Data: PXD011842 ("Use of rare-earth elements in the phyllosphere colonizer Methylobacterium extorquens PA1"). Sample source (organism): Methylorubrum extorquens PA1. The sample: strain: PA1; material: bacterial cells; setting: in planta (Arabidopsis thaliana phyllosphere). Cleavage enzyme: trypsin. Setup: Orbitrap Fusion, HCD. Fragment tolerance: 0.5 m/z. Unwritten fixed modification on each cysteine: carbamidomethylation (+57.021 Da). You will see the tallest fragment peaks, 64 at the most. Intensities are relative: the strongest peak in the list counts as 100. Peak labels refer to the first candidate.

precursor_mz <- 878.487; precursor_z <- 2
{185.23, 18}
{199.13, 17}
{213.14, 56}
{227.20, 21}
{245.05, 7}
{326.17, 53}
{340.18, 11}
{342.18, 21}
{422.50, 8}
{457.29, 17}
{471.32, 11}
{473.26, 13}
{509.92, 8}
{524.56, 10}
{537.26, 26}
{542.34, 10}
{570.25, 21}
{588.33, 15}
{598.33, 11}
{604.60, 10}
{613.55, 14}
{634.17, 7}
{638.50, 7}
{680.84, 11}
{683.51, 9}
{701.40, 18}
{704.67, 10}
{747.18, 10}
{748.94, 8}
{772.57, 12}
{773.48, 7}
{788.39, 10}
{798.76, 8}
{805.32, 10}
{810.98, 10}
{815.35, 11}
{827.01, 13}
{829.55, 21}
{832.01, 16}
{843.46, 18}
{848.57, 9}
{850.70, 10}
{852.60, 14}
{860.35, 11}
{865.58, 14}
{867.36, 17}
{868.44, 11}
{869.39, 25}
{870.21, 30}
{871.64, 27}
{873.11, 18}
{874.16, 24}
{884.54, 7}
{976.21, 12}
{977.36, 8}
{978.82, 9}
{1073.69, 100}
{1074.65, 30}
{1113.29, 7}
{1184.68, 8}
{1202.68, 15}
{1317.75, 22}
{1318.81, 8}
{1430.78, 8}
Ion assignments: 473.26 y4, 588.33 y5, 701.40 y6, 829.55 y8, 1073.69 y10, 1202.68 y11, 1317.75 y12, 1430.78 y13, 213.14 b2, 326.17 b3, 683.51 b6, 570.25 y5-H2O, 1184.68 y11-H2O, 185.23 a2, 772.57 y7 or y14 2+, 869.39 precursor-H2O 2+, 1074.65 y10 M+1, 1318.81 y12 M+1
Best hit: VLLLDEPFGALDAQVR, firm
Modifications: none; Theoretical neutral mass: 1754.9567 Da; Explained intensity: 44%; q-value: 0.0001; Neutral mass: 1754.959 Da